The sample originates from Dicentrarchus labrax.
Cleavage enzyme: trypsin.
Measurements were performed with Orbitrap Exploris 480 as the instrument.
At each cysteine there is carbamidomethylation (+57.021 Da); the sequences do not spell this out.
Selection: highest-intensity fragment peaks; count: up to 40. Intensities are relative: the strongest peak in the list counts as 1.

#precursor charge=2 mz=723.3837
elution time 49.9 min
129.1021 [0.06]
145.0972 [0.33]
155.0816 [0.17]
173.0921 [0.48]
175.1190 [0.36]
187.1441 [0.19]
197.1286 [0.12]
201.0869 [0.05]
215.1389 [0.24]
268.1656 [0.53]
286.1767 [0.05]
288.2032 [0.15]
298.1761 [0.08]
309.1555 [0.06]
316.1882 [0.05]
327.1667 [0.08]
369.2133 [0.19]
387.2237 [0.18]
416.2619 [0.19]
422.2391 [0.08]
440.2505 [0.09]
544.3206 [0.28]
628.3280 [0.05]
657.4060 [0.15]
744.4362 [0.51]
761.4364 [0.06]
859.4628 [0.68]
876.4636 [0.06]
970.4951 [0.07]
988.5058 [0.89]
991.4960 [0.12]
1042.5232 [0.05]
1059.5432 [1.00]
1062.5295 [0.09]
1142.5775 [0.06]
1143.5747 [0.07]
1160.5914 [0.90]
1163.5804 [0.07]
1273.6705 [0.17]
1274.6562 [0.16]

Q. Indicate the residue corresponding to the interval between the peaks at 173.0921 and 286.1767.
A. The observed gap, 113.0846, agrees with the residue mass of leucine or isoleucine (L/I), 113.0841.

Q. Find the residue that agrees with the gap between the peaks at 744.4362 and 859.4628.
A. The gap equals 115.0266 and corresponds to aspartate (D), which has a residue mass of 115.0269.

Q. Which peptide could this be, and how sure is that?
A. ATLTAEDSLQQIR (firm)

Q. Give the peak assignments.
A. 175.1190 y1, 288.2032 y2, 416.2619 y3, 544.3206 y4, 657.4060 y5, 744.4362 y6, 859.4628 y7, 988.5058 y8, 1059.5432 y9, 1160.5914 y10, 1273.6705 y11, 173.0921 b2, 286.1767 b3, 387.2237 b4, 970.4951 y8-H2O, 1042.5232 y9-NH3, 1142.5775 y10-H2O, 1143.5747 y10-NH3, 155.0816 b2-H2O, 268.1656 b3-H2O, 369.2133 b4-H2O, 440.2505 b5-H2O, 145.0972 a2, 187.1441 int. TL-CO, 197.1286 int. TL-H2O, 201.0869 int. AE, 215.1389 int. TL, 298.1761 int. TLT-H2O, 316.1882 int. TLT

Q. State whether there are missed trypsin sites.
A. The peptide contains none.

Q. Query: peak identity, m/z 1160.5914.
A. The annotation at m/z 1160.5914 is y10, which stands for the last 10 residues (TAEDSLQQIR), charge 1+.